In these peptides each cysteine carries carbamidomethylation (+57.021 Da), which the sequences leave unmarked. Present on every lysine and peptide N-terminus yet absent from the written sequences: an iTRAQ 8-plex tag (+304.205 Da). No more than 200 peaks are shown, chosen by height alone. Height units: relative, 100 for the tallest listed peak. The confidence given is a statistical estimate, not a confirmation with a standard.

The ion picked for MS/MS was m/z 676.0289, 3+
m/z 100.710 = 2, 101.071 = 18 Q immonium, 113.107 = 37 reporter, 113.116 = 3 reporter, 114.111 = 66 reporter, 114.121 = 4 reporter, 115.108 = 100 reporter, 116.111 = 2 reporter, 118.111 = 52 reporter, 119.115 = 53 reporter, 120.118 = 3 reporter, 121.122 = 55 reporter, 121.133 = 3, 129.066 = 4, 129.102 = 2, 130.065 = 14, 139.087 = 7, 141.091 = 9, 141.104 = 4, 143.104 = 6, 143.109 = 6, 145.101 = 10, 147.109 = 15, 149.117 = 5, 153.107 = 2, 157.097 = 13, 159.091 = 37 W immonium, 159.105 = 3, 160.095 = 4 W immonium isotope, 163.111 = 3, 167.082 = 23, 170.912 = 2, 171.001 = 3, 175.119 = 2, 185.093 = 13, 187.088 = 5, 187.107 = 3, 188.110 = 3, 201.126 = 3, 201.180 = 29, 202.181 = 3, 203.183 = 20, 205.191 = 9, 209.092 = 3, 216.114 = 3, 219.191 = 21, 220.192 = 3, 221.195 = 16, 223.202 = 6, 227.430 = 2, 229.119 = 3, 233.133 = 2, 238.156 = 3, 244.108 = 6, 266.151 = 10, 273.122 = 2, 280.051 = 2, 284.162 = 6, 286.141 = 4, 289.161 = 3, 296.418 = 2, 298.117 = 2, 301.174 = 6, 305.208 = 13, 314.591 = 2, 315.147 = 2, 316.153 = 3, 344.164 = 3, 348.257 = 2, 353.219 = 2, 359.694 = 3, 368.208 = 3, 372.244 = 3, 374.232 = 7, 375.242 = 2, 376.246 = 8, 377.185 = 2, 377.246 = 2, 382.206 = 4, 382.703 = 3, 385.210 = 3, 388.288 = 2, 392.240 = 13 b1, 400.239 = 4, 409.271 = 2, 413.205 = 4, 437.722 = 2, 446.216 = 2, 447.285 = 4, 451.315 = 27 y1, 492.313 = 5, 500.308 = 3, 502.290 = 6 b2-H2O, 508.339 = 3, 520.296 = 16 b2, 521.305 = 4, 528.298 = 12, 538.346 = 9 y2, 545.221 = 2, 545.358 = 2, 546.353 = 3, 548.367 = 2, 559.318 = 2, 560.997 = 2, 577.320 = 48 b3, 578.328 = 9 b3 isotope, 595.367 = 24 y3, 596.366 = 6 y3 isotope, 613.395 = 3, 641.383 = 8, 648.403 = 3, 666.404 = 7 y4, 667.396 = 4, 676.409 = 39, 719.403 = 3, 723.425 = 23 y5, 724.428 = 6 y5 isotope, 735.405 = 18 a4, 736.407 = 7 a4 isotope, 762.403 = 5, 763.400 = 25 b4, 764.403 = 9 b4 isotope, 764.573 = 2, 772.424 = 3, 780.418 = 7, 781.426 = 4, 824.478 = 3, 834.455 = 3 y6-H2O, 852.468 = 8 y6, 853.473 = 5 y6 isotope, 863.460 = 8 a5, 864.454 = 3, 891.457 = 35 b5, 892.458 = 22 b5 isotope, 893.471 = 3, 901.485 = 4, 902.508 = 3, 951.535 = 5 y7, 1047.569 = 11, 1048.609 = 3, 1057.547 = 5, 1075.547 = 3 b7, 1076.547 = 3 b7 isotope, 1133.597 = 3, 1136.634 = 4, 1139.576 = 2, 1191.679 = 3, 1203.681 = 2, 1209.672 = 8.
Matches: {"SQGWQPSVEGAGSK": 0.99}
Chemical formula: C74[13C]14H140N24[15N]2O28; Share of listed intensity explained: 57%; Cleavages seen: 12 of 13; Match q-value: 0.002

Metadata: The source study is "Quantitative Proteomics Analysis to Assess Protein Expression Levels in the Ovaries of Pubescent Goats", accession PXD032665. The sample originates from Capra hircus. Protease used: trypsin. Spectra from Q Exactive HF.